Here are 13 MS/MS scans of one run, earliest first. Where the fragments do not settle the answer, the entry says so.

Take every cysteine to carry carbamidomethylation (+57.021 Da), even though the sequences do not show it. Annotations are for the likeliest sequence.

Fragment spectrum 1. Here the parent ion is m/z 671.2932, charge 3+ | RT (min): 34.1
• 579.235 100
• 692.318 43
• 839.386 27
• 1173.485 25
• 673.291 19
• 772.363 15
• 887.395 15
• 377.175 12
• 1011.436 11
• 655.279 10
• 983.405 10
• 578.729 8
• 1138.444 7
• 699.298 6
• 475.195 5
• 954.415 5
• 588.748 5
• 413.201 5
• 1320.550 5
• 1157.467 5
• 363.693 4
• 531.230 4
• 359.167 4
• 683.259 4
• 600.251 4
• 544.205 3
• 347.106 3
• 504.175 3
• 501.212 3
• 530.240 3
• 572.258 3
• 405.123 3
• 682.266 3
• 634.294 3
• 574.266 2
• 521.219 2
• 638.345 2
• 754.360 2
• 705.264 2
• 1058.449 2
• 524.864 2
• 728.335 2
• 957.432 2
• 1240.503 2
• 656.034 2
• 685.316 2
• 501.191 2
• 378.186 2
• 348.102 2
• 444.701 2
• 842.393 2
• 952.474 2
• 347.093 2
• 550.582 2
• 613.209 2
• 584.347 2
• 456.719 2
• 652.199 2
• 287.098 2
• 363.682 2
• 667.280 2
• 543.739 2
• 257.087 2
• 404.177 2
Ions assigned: 377.175 is y3 +SDR; 579.235 is y5 +SD; 692.318 is y6 +I; 839.386 is y7 +F; 954.415 is y8 +D; 1011.436 is y9 +G; 1240.503 is y11 +DN; 347.106 is b3 +CGE; 475.195 is b4 +K; 572.258 is b5 +P; 673.291 is b6 +T; 772.363 is b7 +V; 887.395 is b8 +D; 501.212 is b9++ +N; 1058.449 is b10 +G; 1173.485 is b11 +D; 1320.550 is b12 +F; 359.167 is y3-H2O; 655.279 is b6-H2O; 754.360 is b7-H2O; 521.219 is b10-NH3++; 578.729 is b11-NH3++; 287.098 is internal DNG; 405.123 is internal SDSD; 413.201 is internal PTVD
What it could be:
  CGEKPTVDNGDFISDSDR (0.99)
Chemical formula: C81H126N24O34S | Intensity explained: 74% | Neutral mass: 2010.858 Da

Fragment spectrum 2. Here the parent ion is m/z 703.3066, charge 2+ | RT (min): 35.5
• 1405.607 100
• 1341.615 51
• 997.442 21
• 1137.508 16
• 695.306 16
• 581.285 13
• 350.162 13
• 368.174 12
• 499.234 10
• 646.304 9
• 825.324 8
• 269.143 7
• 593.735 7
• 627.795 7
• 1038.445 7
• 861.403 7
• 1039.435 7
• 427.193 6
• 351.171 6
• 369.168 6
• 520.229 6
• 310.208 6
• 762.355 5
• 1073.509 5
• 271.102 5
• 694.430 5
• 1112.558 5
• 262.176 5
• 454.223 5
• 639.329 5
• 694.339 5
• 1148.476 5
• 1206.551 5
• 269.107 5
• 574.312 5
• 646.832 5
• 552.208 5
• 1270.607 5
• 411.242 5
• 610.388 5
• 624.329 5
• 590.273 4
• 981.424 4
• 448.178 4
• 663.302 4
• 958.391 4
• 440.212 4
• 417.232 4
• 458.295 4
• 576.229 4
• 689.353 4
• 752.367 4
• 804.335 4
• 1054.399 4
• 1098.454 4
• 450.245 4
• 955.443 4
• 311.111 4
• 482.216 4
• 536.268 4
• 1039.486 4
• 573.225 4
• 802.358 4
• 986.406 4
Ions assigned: 825.324 is y7; 1038.445 is y9 +NV; 1137.508 is y10 +V; 269.107 is b2 +HM; 368.174 is b3 +V; 482.216 is b4 +N; 581.285 is b5 +V; 958.391 is b8 +DMM; 646.304 is y6-CH4SO; 1073.509 is y10-CH4SO; 350.162 is b3-H2O; 1098.454 is b10-CH4SO; 454.223 is a4; 1405.607 is precursor
What it could be:
  HMVNVDMMM[Oxidation]GPK (0.85)
Chemical formula: C57H96N16O17S4 | Intensity explained: 39% | Neutral mass: 1404.599 Da

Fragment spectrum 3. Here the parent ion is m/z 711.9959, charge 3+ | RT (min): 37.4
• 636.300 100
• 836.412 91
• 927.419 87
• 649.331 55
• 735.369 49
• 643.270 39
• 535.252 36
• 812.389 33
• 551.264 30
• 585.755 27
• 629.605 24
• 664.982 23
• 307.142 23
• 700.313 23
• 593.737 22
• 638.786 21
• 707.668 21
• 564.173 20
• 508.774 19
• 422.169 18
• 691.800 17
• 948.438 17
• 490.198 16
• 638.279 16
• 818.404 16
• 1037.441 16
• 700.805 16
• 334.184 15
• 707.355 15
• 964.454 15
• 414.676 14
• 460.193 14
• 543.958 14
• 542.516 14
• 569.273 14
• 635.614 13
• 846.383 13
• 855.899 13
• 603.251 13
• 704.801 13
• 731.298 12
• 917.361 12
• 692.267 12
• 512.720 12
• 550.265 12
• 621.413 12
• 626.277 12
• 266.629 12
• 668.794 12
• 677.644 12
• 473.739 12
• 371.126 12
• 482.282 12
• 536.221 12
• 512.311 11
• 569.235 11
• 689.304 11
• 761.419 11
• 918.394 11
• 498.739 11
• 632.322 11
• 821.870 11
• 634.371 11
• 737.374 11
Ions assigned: 307.142 is y2 +CK; 422.169 is y3 +D; 535.252 is y4 +I; 636.300 is y5 +T; 735.369 is y6 +V; 836.412 is y7 +T; 334.184 is b3 +VPH; 550.265 is b5 +SE; 649.331 is b6 +V; 812.389 is b7 +Y; 927.419 is b8 +D; 585.755 is b10++ +NE; 700.313 is b12++ +QT; 818.404 is y7-H2O; 473.739 is y8-H2O++; 266.629 is b5-H2O++; 512.720 is b9-NH3++; 691.800 is b12-NH3++; 490.198 is internal TIDC
What it could be:
  VPHSEVYDNEQTVTIDCK (0.99)
Chemical formula: C90H140N24O34S | Intensity explained: 49% | Neutral mass: 2132.966 Da

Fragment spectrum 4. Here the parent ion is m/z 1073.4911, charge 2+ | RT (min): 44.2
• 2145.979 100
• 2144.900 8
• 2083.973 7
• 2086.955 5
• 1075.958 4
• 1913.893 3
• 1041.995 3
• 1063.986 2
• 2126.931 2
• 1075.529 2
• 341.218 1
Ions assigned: 341.218 is y3 +PPK; 1913.893 is y17; 2145.979 is precursor
What it could be:
  MTPM[Oxidation]MPDSVEANKDIEPPK (0.30)
  MTPMM[Oxidation]PDSVEANKDIEPPK (0.25)
The doubt is over which residue is modified.
Neutral mass: 2144.968 Da

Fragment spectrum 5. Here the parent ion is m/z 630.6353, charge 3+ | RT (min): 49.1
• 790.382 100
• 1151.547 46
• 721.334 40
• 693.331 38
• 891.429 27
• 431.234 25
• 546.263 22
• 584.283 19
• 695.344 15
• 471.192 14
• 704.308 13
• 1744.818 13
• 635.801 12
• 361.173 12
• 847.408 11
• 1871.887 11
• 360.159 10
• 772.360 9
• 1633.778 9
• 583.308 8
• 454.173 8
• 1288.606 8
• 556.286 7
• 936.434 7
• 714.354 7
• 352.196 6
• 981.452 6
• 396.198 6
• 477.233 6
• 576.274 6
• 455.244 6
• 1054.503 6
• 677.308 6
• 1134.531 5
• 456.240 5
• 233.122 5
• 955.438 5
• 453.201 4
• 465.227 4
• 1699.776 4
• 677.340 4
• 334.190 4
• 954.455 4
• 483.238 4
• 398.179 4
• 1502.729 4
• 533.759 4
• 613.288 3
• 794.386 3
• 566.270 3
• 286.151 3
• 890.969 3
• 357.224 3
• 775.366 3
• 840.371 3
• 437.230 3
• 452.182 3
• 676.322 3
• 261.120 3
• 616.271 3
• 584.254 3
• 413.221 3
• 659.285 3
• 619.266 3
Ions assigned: 431.234 is y3 +QQR; 546.263 is y4 +D; 693.331 is y5 +F; 790.382 is y6 +P; 891.429 is y7 +T; 1054.503 is y8 +Y; 1151.547 is y9 +P; 576.274 is y9++; 1288.606 is y10 +H; 1502.729 is y12 +TL; 1633.778 is y13 +M; 286.151 is y2-NH3; 1134.531 is y9-NH3; 635.801 is y10-H2O++; 1744.818 is y14-NH3; 584.283 is b5-H2O; 361.173 is b6-H2O++; 981.452 is b8-H2O; 334.190 is internal TLH-H2O; 352.196 is internal TLH; 398.179 is internal HPY; 483.238 is internal MTLH; 616.271 is internal PFDQQ
What it could be:
  QQMTLHPYTPFDQQR (0.99)
Chemical formula: C83H124N24O25S | Intensity explained: 59% | Neutral mass: 1888.884 Da

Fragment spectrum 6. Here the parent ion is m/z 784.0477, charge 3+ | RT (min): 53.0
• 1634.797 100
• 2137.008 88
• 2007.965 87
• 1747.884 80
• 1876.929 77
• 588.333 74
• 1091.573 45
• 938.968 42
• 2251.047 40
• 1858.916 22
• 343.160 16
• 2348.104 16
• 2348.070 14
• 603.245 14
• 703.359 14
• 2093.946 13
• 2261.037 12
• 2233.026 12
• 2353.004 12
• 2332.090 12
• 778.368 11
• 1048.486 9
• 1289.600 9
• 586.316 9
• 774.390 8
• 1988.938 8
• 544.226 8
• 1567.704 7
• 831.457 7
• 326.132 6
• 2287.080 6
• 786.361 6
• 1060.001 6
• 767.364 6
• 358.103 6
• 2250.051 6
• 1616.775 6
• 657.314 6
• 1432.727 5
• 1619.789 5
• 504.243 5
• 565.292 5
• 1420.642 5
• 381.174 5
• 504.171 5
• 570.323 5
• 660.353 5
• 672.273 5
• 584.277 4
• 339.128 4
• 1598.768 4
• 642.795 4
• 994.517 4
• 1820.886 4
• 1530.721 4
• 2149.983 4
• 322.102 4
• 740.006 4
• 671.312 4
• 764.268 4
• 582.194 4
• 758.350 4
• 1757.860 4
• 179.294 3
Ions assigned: 588.333 is y6; 703.359 is y7 +D; 831.457 is y8 +K; 994.517 is y9 +Y; 1091.573 is y10 +P; 774.390 is y14++; 1634.797 is y15 +S; 1747.884 is y16 +I; 1876.929 is y17 +E; 938.968 is y17++; 2007.965 is y18 +M; 2137.008 is y19 +E; 2251.047 is y20 +N; 343.160 is b3 +VNE; 603.245 is b5 +ME; 570.323 is y6-H2O; 1616.775 is y15-H2O; 1858.916 is y17-H2O; 1060.001 is y19-H2O++; 2233.026 is y20-H2O; 326.132 is b3-NH3; 778.368 is precursor-NH3+++; 504.243 is internal PYKD
What it could be:
  VNEMEISNDNLPYKDPSGSIK (0.99)
Chemical formula: C100H160N26O37S | Intensity explained: 75% | Neutral mass: 2349.121 Da

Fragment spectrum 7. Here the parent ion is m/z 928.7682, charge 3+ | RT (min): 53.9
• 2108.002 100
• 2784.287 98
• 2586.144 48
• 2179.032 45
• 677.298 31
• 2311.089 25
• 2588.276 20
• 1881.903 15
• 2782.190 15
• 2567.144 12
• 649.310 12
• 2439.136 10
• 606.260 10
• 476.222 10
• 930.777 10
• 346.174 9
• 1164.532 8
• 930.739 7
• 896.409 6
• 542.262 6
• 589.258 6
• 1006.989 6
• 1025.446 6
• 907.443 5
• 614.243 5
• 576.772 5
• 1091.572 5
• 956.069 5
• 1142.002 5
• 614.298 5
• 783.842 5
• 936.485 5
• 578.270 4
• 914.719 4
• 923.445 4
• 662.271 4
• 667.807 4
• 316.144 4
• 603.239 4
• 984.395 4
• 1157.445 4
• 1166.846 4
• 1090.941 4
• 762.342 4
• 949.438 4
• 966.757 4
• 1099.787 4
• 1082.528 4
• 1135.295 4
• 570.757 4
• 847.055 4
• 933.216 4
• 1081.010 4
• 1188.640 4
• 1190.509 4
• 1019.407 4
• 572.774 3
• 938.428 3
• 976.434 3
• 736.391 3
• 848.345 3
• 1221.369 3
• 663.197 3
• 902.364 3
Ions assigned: 736.391 is y6; 1881.903 is y17; 2108.002 is y19 +PE; 2179.032 is y20 +A; 2439.136 is y22 +EM; 2586.144 is y23 +M[Oxidation]; 346.174 is b3 +VVM[Oxidation]; 606.260 is b5 +EM; 677.298 is b6 +A; 1081.010 is y20-H2O++; 542.262 is b5-CH4SO; 896.409 is b9-CH4SO; 2784.287 is precursor
What it could be:
  VVM[Oxidation]EMAPEGTQYASSSQVHTPLSYR (0.80)
  VVMEM[Oxidation]APEGTQYASSSQVHTPLSYR (0.10)
The doubt is over which residue is modified.
Neutral mass: 2783.283 Da

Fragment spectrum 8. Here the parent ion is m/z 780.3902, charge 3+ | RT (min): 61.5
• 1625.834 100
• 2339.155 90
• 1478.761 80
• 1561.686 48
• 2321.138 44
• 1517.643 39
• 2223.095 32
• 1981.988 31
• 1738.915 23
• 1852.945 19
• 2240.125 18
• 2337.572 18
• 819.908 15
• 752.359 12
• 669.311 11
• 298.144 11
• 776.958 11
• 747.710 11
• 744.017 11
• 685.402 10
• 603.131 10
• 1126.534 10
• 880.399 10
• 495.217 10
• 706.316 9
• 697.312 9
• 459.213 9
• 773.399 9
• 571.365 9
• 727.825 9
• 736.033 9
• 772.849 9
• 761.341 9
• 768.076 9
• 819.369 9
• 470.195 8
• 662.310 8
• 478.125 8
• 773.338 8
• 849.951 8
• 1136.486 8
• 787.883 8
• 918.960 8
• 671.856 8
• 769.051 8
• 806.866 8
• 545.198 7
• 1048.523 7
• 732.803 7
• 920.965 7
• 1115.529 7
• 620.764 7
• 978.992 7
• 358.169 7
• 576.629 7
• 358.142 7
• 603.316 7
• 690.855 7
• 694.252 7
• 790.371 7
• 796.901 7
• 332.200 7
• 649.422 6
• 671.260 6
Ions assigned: 1478.761 is y14; 1625.834 is y15 +F; 1738.915 is y16 +I; 1852.945 is y17 +N; 1981.988 is y18 +E; 1048.523 is y19++ +N; 2240.125 is y21 +GS; 358.169 is b4; 2223.095 is y21-NH3; 470.195 is b5-NH3; 697.312 is b7-NH3; 819.369 is b15-H2O++; 2339.155 is precursor
What it could be:
  VGSNENIFVESQDHVGGPLNVK (0.90)
Chemical formula: C101H159N29O35 | Intensity explained: 44% | Neutral mass: 2338.149 Da

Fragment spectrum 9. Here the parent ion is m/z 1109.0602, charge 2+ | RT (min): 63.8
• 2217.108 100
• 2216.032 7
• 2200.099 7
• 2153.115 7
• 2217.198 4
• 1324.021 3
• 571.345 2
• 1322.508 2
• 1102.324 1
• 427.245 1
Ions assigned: 571.345 is y5; 2217.108 is precursor
What it could be:
  QVRPMADNLQAQFM[Oxidation]PLVDK (0.35)
  QVRPM[Oxidation]ADNLQAQFMPLVDK (0.25)
The doubt is over which residue is modified.
Neutral mass: 2216.106 Da

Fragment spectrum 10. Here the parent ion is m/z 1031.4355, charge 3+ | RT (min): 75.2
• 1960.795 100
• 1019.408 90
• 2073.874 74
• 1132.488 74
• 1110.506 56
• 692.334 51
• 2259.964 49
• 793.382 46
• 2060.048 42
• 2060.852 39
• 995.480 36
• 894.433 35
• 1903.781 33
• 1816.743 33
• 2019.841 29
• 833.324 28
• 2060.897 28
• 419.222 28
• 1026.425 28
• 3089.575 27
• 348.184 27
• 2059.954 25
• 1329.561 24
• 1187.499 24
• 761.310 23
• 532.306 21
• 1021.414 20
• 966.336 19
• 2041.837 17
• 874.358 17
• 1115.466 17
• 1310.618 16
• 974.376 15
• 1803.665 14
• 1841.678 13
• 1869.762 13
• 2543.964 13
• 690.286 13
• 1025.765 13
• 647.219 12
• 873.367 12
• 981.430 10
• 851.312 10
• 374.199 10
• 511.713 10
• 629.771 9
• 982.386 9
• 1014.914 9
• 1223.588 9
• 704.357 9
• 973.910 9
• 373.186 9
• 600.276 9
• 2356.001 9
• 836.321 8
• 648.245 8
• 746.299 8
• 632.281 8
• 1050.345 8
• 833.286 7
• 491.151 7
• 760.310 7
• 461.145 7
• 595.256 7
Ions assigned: 348.184 is y3 +SNK; 419.222 is y4 +A; 532.306 is y5 +L; 692.334 is y6 +C; 793.382 is y7 +T; 894.433 is y8 +T; 995.480 is y9 +T; 1110.506 is y10 +D; 1223.588 is y11 +L; 1310.618 is y12 +S; 873.367 is y15++ +CDC; 1816.743 is y16 +A; 1903.781 is y17 +S; 1960.795 is y18 +G; 2073.874 is y19 +I; 2259.964 is y20 +W; 1187.499 is y21++ +N; 373.186 is b3 +VCI; 648.245 is b5 +CD; 833.324 is b7 +AN; 1019.408 is b8 +W; 1132.488 is b9 +I; 2356.001 is y21-H2O; 1115.466 is b9-NH3; 1329.561 is b12-H2O; 2543.964 is b22-NH3; 1025.765 is precursor-NH3+++; 461.145 is internal CDAN
What it could be:
  VCICDANWIGSACDCSLDTTTCLASNK (0.99)
Chemical formula: C123H198N36O47S5 | Intensity explained: 63% | Neutral mass: 3091.285 Da

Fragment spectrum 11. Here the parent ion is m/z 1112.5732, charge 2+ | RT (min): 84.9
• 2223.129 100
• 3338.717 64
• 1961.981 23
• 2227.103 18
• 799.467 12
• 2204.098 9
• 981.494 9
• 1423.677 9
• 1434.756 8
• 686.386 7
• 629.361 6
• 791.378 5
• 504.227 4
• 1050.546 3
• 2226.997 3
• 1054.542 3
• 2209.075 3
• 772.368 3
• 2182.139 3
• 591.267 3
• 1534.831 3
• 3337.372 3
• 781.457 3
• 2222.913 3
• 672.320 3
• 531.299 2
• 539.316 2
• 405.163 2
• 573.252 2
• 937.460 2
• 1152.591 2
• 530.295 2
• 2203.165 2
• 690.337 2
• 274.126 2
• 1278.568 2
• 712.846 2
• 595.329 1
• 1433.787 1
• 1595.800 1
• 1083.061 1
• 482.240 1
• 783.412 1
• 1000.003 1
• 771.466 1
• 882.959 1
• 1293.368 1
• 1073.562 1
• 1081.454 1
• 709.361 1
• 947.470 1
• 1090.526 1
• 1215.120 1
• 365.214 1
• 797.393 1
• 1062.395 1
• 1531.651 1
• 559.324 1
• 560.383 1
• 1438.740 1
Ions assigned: 1152.591 is y10; 1433.787 is y13 +PAL; 1534.831 is y14 +T; 274.126 is b2 +CI; 405.163 is b3 +M; 504.227 is b4 +V; 591.267 is b5 +S; 690.337 is b6 +V; 791.378 is b7 +T; 573.252 is b5-H2O; 672.320 is b6-H2O; 1054.542 is b10-H2O
What it could be:
  CIMVSVTPALSSDYTLTPLR (0.90)
Chemical formula: C97H162N24O31S2 | Intensity explained: 9% | Neutral mass: 2223.132 Da

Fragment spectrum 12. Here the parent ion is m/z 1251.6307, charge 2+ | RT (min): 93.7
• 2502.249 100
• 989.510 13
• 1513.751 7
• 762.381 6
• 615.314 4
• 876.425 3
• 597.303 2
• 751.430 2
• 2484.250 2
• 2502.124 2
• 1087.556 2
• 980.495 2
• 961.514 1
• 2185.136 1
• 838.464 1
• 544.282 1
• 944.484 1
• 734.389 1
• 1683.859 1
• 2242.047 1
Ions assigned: 751.430 is y6; 838.464 is y7 +S; 1513.751 is y14; 1683.859 is y16 +GL; 944.484 is y18++ +FG; 2185.136 is y21 +ILA; 544.282 is b5; 615.314 is b6 +A; 762.381 is b7 +F; 876.425 is b9 +GG; 989.510 is b10 +L; 597.303 is b6-H2O; 734.389 is a7; 961.514 is a10; 2502.249 is precursor
What it could be:
  EGMILAFGGLPGDGVSYSSIQYLK (0.90)
Chemical formula: C114H176N26O35S | Intensity explained: 95% | Neutral mass: 2501.247 Da

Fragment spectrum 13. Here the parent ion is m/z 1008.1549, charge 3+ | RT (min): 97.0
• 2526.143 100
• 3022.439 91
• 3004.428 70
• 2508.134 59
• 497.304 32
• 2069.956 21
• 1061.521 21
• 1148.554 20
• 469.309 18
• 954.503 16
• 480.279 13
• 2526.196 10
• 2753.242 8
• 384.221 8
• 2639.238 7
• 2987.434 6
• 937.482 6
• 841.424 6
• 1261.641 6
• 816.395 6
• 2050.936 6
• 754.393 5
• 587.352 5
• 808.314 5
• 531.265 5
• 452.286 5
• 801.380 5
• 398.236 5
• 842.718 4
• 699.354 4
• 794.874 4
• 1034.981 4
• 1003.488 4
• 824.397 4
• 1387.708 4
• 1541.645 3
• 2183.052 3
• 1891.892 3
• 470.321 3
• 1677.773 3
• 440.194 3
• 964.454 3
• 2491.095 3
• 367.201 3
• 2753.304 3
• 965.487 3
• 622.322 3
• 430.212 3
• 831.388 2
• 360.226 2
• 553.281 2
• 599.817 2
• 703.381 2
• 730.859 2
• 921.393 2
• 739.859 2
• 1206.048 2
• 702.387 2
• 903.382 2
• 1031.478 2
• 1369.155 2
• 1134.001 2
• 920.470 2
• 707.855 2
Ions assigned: 360.226 is y3 +VNK; 587.352 is y5 +NI; 702.387 is y6 +D; 1061.521 is y9 +PFD; 531.265 is y9++; 1148.554 is y10 +S; 1261.641 is y11 +L; 1034.981 is y18++; 2526.143 is y22; 2639.238 is y23 +L; 2753.304 is y24 +N; 384.221 is b4; 497.304 is b5 +L; 754.393 is b7 +PC; 841.424 is b8 +S; 954.503 is b9 +L; 622.322 is y11-H2O++; 730.859 is y13-NH3++; 1677.773 is y15-H2O; 2050.936 is y18-H2O; 1206.048 is y21-H2O++; 2508.134 is y22-H2O; 367.201 is b4-NH3; 480.279 is b5-NH3; 824.397 is b8-NH3; 937.482 is b9-NH3; 3022.439 is precursor
What it could be:
  LGVNLPCSLPFESMTDLSPFDDNIVNK (0.90)
Chemical formula: C133H208N32O44S2 | Intensity explained: 65% | Neutral mass: 3021.443 Da

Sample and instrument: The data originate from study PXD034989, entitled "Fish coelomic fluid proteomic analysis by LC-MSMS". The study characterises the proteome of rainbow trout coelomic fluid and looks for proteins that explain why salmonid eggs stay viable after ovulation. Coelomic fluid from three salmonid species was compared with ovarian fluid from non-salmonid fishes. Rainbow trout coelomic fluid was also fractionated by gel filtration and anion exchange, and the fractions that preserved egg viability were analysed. The peptides result from digestion with trypsin. The data come from timsTOF Pro.